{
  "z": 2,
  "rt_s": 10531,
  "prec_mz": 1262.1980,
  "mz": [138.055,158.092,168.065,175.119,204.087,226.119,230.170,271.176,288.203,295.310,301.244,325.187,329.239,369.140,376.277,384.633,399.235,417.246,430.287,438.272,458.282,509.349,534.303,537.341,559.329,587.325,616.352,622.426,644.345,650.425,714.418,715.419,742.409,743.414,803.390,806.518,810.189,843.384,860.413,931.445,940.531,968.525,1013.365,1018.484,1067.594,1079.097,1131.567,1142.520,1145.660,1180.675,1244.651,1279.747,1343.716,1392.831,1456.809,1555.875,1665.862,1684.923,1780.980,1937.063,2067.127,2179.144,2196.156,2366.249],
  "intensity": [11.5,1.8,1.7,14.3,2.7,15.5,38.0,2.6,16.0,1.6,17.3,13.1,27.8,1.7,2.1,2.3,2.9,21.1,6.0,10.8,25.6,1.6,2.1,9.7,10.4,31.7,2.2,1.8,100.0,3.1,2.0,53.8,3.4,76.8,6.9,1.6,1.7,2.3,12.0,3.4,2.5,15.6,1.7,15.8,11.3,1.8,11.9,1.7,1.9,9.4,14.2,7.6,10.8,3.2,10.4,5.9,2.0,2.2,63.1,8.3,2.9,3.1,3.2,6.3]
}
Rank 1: [TMT6plex]-VEEGVPQVLVLISAGPSSDEIR
Chance of being right: 99%
Other candidates: none close
Molecular formula: C108[13C]4H188N27[15N]O37
Calculated monoisotopic mass: 2522.3795 Da
Error: +0.8 ppm
Intensity explained: 92%
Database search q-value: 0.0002
Protein match: Collagen alpha-3(VI) chain (COL6A3, P12111)
Position in protein: 342-363
Stretches of unproven order: P6-Q7, P16-D19
Fragment ions:
ion	m/z
y1 +R	175.119
y2 +I	288.203
y3 +E	417.246
y7	803.390
y8 +G	860.413
y9 +A	931.445
y10 +S	1018.484
y11 +I	1131.567
y12 +L	1244.651
y13 +V	1343.716
y14 +L	1456.809
y15 +V	1555.875
y17 +PQ	1780.980
y18++ +V	940.531
y19 +G	1937.063
b1 +[TMT6plex]-V	329.239
b2 +E	458.282
b3 +E	587.325
b4 +G	644.345
b5 +V	743.414
b7 +PQ	968.525
b8 +V	1067.594
b9 +L	1180.675
b10 +V	1279.747
b11 +L	1392.831
y1-NH3	158.092
y2-NH3	271.176
y3-H2O	399.235
y8-NH3	843.384
a1	301.244
a2	430.287
a3	559.329
a4	616.352
a5	715.419
PQ internal	226.119
VPQ internal	325.187
PQVL internal	438.272
PQVLV internal	537.341
PQVLVL internal	650.425
intact tag	230.170

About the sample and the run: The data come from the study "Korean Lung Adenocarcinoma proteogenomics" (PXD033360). Sample: Homo sapiens. Sample details: material: lung tissue; clinical group: never-smoker lung adenocarcinoma without EGFR or ALK alteration; extract: tryptic peptides, high-pH reversed-phase fraction, global proteome; fraction: 19. The proteins were cleaved with trypsin. Instrument: Q Exactive; fragmentation: HCD.